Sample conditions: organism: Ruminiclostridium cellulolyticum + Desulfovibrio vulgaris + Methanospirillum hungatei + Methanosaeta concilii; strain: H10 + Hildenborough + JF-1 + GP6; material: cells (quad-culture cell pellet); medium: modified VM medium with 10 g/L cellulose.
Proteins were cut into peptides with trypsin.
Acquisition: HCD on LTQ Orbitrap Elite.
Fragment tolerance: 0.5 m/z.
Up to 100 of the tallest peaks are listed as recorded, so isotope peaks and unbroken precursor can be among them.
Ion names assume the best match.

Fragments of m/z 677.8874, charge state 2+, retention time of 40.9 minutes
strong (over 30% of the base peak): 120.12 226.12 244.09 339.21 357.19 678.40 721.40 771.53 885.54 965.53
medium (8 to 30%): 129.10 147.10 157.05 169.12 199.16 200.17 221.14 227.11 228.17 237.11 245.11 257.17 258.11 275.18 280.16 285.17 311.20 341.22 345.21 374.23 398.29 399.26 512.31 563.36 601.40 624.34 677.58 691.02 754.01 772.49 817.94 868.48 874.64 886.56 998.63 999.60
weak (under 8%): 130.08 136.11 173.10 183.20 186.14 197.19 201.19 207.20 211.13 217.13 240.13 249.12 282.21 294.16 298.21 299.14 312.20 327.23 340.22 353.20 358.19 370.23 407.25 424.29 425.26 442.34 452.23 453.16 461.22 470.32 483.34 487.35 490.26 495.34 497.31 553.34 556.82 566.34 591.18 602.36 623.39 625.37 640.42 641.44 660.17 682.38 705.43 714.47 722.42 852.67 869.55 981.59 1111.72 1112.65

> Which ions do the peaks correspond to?
147.10 y1, 275.18 y2, 374.23 y3, 487.35 y4, 601.40 y5, 714.47 y6, 771.53 y7, 885.54 y8, 998.63 y9, 1111.72 y10, 244.09 b2, 357.19 b3, 470.32 b4, 641.44 b6, 868.48 b8, 981.59 b9, 129.10 y1-H2O, 257.17 y2-H2O, 258.11 y2-NH3, 226.12 b2-H2O, 339.21 b3-H2O, 452.23 b4-H2O, 566.34 b5-H2O, 623.39 b6-H2O, 624.34 b6-NH3, 442.34 a4, 358.19 b3 13C, 602.36 y5 13C, 772.49 y7 13C, 869.55 b8 13C, 886.56 y8 13C, 999.60 y9 13C, 1112.65 y10 13C

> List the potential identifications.
ENLLNGINIVQK
Probability correct: 99%

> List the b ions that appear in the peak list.
b2, b3, b4, b6, b8 and b9.

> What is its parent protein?
Beta sliding clamp (Ccel_0002, B8I3R3, Ruminiclostridium cellulolyticum), residues 8 to 19.